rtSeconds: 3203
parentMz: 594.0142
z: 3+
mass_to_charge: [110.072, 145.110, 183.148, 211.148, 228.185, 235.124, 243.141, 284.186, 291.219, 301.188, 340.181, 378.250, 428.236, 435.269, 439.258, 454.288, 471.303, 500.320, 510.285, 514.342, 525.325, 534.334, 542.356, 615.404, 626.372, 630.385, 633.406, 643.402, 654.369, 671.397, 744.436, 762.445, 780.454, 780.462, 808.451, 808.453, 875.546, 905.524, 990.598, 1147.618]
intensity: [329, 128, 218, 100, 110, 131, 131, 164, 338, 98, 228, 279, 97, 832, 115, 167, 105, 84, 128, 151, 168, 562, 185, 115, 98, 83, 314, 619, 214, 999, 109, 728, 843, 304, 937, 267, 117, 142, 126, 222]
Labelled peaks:
291.219	y1
378.250	y2
435.269	y3
534.334	y4
633.406	y5
762.445	y6
875.546	y7
542.356	b4
671.397	b5
808.453	b6
905.524	b7
1147.618	b9
615.404	y5-H2O
744.436	y6-H2O
454.288	b3-NH3
525.325	b4-NH3
654.369	b5-NH3
643.402	a5
780.462	a6
439.258	int. PIEV
110.072	immonium H
145.110	intact tag
Matches:
  (itraq4)-RIGAEHPIEVVGSK(itraq4), probability 99%
Mods: an iTRAQ 4-plex tag on the N-terminus and an iTRAQ 4-plex tag on K14
Calculated mass: 1779.0247 Da
Mass error: -2.2 ppm
Bond coverage: 10 of 13
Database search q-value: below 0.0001
Precursor neutral mass: 1779.021 Da
Residues whose order the peaks leave open: R1-A4

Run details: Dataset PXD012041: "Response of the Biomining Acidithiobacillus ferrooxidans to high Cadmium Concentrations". The sample was taken from Acidithiobacillus ferrooxidans ATCC 53993. Conditions of this sample: strain: ATCC 53993; material: cells; itraq mix: control (114), adapted to 100 mM CdSO4 (115), 60 min shock in 75 mM CdSO4 (116). Cleavage enzyme: trypsin. Instrument | TripleTOF 5600.